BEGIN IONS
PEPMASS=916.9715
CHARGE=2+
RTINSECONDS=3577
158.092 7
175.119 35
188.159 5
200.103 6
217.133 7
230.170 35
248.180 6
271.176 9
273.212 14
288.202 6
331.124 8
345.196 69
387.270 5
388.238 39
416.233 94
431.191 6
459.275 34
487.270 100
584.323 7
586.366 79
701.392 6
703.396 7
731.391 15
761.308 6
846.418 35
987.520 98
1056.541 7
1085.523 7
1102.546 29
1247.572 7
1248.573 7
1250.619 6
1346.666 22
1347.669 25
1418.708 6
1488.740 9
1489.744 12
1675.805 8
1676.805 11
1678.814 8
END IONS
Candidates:
  (+229.16)-DAAPFDASQDAQVLR: secure
Chemical formula: C76[13C]4H126N21[15N]O27; Precursor mass error: +0.9 ppm; Backbone bonds with an ion: 11 of 14; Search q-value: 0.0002; Protein match: Annexin B10 (AnxB10, P22465); Residues: 11-25; Precursor neutral mass: 1831.928 Da
Peak labels:
- 158.09: y1-NH3
- 175.12: y1
- 200.10: int. AQ
- 230.17: intact tag
- 271.18: y2-NH3
- 288.20: y2
- 331.12: int. SQD
- 345.20: b1
- 387.27: y3
- 388.24: a2
- 416.23: b2
- 431.19: int. APFD
- 459.28: a3
- 487.27: b3
- 584.32: b4
- 586.37: y5
- 701.39: y6
- 703.40: a5
- 731.39: b5
- 846.42: b6
- 987.52: y9
- 1085.52: y10-NH3
- 1102.55: y10
- 1247.57: b10
- 1248.57: b10 M+1
- 1346.67: y12
- 1347.67: y12 M+1
- 1488.74: y14
- 1489.74: y14 M+1

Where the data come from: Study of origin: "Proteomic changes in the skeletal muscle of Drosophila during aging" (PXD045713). In terms of species, the sample is from Drosophila melanogaster. Digested with trypsin. Precursors were fragmented using HCD; instrument: Orbitrap Fusion.